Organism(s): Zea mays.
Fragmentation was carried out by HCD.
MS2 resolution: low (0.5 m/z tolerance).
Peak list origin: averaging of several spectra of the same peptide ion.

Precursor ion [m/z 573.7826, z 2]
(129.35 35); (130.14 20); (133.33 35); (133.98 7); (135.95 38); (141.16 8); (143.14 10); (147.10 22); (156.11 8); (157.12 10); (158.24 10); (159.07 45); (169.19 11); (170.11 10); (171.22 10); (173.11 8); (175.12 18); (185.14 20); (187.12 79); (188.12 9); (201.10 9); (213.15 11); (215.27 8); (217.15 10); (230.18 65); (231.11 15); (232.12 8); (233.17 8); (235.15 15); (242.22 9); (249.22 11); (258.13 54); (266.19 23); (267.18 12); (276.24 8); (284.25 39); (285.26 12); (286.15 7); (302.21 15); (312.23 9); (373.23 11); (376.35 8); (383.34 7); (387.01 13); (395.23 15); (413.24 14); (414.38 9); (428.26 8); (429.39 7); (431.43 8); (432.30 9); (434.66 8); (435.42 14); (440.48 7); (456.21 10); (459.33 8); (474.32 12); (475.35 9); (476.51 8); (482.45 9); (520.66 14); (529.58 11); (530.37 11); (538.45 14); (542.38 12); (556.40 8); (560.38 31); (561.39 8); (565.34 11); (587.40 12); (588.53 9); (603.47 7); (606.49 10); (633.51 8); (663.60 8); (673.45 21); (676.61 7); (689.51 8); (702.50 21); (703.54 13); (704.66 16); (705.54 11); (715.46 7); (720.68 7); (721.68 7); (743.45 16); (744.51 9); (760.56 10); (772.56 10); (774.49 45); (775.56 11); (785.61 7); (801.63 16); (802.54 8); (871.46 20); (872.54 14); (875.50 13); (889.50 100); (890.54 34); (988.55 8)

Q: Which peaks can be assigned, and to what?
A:
mz,ion
147.10,y1 +K
284.25,y2 +H
413.24,y3 +E
560.38,y4 +F
673.45,y5 +L
774.49,y6 +T
889.50,y7 +D
538.45,y8 2+ +W
258.13,b2 +AW
373.23,b3 +D
474.32,b4 +T
587.40,b5 +L
266.19,y2-H2O
395.23,y3-H2O
542.38,y4-H2O
871.46,y7-H2O
456.21,b4-H2O
230.18,a2
159.07,immonium W
561.39,y4 isotope
775.56,y6 isotope
890.54,y7 isotope

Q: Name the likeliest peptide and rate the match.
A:
1. AWDTLFEHK - 0.99

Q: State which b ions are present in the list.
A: b2, b3, b4 and b5.

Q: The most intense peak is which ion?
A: What appears at m/z 889.50 is y7, namely the last 7 residues (DTLFEHK), charge 1+.